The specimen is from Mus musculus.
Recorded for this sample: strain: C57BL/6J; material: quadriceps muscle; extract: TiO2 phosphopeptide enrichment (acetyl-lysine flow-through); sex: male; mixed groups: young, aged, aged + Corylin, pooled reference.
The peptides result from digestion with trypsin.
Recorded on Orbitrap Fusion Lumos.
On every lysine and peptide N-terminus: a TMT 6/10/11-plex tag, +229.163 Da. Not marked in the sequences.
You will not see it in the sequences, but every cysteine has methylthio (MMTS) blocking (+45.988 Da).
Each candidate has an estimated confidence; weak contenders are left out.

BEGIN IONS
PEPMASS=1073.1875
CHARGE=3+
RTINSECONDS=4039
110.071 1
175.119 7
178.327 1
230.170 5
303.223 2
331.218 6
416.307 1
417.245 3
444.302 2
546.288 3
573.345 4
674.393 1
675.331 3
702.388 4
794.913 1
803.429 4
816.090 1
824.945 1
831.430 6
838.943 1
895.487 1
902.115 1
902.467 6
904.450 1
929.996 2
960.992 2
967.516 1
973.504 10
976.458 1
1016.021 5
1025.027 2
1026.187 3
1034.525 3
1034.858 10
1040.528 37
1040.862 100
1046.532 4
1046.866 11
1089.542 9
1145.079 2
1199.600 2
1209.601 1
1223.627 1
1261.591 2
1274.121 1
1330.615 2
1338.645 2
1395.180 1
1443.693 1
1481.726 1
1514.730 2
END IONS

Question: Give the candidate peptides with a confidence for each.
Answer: TIEEEAAPEIHRAIS[+79.9663]GDLTAEEELER
Certainty: confident

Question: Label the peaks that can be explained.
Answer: 110.071 immonium H | 175.119 y1 | 230.170 whole tag | 303.223 a1 | 331.218 b1 | 416.307 a2 | 417.245 y3 | 444.302 b2 | 546.288 y4 | 573.345 b3 | 674.393 a4 | 675.331 y5 | 702.388 b4 | 794.913 b12-NH3++ | 803.429 b12++ | 831.430 b5 | 838.943 b13++ | 895.487 b14++ | 902.467 b6 | 904.450 y16-H3PO4++ | 929.996 b15-H3PO4++ | 960.992 y17-H3PO4++ | 973.504 b7 | 976.458 y8 | 1016.021 b17-H3PO4++ | 1040.528 prec-H3PO4+++ | 1040.862 prec-H3PO4+++ isotope | 1089.542 y9 | 1145.079 y21-H3PO4++ | 1199.600 b9 | 1209.601 y22-H3PO4++ | 1261.591 y11 | 1274.121 y23-H3PO4++ | 1330.615 y12-H3PO4 | 1338.645 y24-H3PO4++ | 1395.180 y25-H3PO4++ | 1443.693 y13-H3PO4 | 1514.730 y14-H3PO4

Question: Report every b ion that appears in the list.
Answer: b1, b2, b3, b4, b5, b6, b7, b9, b12, b13 and b14.

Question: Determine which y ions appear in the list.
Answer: y1, y3, y4, y5, y8, y9 and y11.